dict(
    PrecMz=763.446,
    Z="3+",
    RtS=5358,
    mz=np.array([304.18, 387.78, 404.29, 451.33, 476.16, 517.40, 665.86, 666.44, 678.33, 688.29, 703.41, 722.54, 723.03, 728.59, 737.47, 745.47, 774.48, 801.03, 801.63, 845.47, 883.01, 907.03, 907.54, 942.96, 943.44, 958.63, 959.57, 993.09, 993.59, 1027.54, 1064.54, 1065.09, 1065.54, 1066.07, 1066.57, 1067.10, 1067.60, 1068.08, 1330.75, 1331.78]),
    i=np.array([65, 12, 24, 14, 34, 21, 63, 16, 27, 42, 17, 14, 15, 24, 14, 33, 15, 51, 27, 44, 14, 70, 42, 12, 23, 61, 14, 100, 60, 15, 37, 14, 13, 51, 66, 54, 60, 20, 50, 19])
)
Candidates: {"[+304.2071]-VIWAALPLK[+304.2071]PDGDER": "very strong"}
Formula: C93[13C]14H172N22[15N]4O28 | Calculated mass: 2287.3185 Da | Share of listed intensity explained: 54% | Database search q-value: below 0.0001 | Observed mass: 2287.316 Da
Explained peaks: 304.18 [y2], 387.78 [b4 2+], 404.29 [b1], 476.16 [y4], 517.40 [b2], 665.86 [y9 2+], 688.29 [y6], 703.41 [b3], 722.54 [y10 2+], 774.48 [b4], 801.03 [b9 2+], 845.47 [b5], 907.03 [b11 2+], 943.44 [y14 2+], 958.63 [b6], 959.57 [b6 isotope], 993.09 [b13 2+], 1330.75 [y9], 1331.78 [y9 isotope]

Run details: Derived from Streptomyces formicae. Recorded for this sample: material: whole-cell biomass; medium: SFM agar; time: 5 days growth. Cleaved with trypsin. The instrument was Orbitrap Eclipse, and the fragmentation method was CID. Fragment masses are of low resolution, good to about 0.5 m/z.